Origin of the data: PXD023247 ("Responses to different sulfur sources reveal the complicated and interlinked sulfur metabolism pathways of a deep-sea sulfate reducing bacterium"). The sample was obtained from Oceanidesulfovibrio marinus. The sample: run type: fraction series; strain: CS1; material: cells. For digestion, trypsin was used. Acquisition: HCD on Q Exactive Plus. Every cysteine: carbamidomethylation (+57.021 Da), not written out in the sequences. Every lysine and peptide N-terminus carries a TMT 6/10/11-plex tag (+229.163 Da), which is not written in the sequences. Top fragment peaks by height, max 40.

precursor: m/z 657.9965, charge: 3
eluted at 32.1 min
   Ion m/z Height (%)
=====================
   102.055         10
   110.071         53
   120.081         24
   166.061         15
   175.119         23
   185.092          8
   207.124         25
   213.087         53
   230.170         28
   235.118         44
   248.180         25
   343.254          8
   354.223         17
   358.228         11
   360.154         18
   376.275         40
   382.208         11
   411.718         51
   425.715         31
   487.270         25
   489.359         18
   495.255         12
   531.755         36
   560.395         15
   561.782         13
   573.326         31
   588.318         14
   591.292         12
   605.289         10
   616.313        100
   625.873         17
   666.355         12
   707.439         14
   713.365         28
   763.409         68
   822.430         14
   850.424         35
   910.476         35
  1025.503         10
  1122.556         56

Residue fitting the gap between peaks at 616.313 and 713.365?
A difference of 97.052 is observed; it matches proline (P), residue mass 97.053.

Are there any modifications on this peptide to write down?
Modifications to report: none.

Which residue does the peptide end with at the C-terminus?
Arginine, written R.

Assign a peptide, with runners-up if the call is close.
QEEPHPDFPGVSTFR
Confidence in the match: almost certain, 99%

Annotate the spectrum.
y1 175.12
y6 666.36
y7 763.41
y7 2+ 382.21
y8 910.48
y9 1025.50
y10 1122.56
y10 2+ 561.78
b1 358.23
b2 487.27
b3 616.31
b4 713.37
b5 850.42
b5 2+ 425.72
b7 2+ 531.76
b8 2+ 605.29
a3 588.32
a5 822.43
PD-CO internal 185.09
PH-CO internal 207.12
PD internal 213.09
PH internal 235.12
PDF internal 360.15
imm E 102.06
imm H 110.07
imm F 120.08
cleaved tag 230.17

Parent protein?
Tripartite tricarboxylate transporter substrate binding protein (DQK91_02585, A0A6P1ZQS4), residues 222 to 236.